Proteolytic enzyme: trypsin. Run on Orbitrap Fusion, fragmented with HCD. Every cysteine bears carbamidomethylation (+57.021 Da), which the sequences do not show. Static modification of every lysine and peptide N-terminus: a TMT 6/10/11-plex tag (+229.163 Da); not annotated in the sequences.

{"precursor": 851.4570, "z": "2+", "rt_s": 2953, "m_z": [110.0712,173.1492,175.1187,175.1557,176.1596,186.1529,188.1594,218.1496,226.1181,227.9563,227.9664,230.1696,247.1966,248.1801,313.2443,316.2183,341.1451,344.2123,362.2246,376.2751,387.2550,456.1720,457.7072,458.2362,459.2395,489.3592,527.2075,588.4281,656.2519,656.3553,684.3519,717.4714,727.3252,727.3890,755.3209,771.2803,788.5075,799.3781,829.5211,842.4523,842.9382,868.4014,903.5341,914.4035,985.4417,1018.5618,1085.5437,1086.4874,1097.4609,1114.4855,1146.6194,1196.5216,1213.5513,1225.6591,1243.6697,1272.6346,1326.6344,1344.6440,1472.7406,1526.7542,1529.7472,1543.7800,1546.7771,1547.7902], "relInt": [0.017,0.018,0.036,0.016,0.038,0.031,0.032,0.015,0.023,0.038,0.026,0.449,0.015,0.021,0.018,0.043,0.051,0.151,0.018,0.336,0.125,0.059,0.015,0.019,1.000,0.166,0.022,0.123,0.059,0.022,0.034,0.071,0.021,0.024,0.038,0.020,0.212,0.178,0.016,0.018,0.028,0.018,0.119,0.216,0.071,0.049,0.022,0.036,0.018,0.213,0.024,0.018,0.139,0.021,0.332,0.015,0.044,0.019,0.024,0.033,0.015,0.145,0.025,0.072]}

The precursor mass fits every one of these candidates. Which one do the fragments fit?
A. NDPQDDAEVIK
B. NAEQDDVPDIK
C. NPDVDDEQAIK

(A)

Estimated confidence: secure
Peak annotations:
- 459.2395: b2
- 230.1696: tag ion
- 376.2751: y1
- 1243.6697: y9
- 914.4035: b6
- 1114.4855: b8
- 788.5075: y5
- 799.3781: b5
- 489.3592: y2
- 344.2123: b1
- 1213.5513: b9
- 588.4281: y3
- 903.5341: y6
- 717.4714: y4
- 985.4417: b7
- 656.2519: int PQDDAE
- 456.1720: int DPQD
- 341.1451: int DPQ
- 1018.5618: y7
- 1326.6344: b10
- 316.2183: a1
- 1086.4874: a8
- 684.3519: b4
- 842.9382: p-NH3++
- 1146.6194: y8
- 226.1181: int PQ
- 527.2075: int PQDDA
- 656.3553: a4
- 1225.6591: y9-H2O
- 842.4523: p-H2O++
- 1097.4609: b8-NH3
- 1196.5216: b9-NH3